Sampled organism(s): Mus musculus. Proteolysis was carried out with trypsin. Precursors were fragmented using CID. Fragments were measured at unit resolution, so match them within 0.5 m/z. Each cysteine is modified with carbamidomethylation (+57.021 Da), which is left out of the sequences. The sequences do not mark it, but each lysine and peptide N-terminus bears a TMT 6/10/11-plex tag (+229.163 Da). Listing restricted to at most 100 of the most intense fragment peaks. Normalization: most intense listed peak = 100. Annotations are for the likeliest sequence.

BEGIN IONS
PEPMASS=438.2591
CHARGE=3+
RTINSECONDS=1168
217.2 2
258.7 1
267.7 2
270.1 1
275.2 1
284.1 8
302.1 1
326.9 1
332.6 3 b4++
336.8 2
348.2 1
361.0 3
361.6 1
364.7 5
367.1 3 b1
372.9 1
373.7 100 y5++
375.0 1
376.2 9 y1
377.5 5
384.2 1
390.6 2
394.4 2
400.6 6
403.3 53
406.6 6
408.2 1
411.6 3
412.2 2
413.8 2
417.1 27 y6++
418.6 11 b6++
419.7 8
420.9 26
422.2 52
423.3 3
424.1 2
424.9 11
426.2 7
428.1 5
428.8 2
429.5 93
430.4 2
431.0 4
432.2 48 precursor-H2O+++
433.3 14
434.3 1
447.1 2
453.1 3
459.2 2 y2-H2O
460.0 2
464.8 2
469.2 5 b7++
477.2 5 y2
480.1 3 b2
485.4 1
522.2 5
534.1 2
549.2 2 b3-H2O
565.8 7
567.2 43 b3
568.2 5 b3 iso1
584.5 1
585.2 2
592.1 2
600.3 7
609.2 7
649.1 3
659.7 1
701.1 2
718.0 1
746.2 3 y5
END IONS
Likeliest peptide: HISPGDTK - firm, 99%
Mods: only the fixed ones
Formula: C52[13C]8H99N13[15N]2O17
Intensity explained: 41%
Bond coverage: 6 of 7
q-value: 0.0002
Organism: Mus musculus
Neutral mass: 1311.755 Da
Order not shown by the fragments: G5-D6